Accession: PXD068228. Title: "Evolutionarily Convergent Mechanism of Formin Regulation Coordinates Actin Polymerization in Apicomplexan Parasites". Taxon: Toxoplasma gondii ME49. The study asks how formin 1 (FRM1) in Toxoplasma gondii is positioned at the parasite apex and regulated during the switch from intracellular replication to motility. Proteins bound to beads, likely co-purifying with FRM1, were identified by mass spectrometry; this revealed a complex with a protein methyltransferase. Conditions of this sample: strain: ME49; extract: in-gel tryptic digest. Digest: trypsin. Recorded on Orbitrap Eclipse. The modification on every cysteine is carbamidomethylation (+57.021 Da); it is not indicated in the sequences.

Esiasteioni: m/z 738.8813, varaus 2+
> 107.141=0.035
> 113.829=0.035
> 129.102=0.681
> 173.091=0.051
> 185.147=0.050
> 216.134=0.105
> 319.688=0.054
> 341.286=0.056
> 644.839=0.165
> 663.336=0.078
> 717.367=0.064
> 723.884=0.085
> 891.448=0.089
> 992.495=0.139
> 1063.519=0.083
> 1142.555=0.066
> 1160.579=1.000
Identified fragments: y7 663.336, y9 891.448, y10 992.495, y11 1063.519, y12 1160.579, y13(2+) 644.839, y1-18 129.102, y12-18 1142.555, AT internal 173.091, SK internal 216.134
Assignment: TSKPATEVSAATGEK
Assignment confidence: 0.90
Elemental formula: C61H105N17O25
Theoretical neutral mass: 1475.7468 Da
Share of listed intensity explained: 87%
Protein: Uncharacterized protein (TGME49_234230, S8EWV4)
Position in protein: 3225-3239
Protein's organism: Toxoplasma gondii
Stretches of unproven order: T1-S2, E7-V8, S9-K15